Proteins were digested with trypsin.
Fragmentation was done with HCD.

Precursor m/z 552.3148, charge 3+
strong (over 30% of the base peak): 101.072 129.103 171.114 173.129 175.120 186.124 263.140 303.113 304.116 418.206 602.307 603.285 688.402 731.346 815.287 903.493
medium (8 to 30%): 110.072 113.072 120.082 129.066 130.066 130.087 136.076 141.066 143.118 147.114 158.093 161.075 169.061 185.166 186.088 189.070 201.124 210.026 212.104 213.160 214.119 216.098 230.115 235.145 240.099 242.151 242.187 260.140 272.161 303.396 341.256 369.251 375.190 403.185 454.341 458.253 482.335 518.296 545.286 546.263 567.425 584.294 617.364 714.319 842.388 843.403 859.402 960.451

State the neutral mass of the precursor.
It is 1653.923 Da, since (m/z − 1.00728) × 3 gives that value.

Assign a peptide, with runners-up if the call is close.
IKVLLQTQQGQGGER, very high, 99%

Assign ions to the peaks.
101.072 -> Imm-Q; 158.093 -> y1-NH3; 175.120 -> y1; 242.187 -> b2; 341.256 -> b3; 418.206 -> y4; 454.341 -> b4; 546.263 -> y5; 567.425 -> b5; 603.285 -> y6; 714.319 -> y7-NH3; 731.346 -> y7; 859.402 -> y8; 960.451 -> y9

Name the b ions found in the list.
b2, b3, b4 and b5.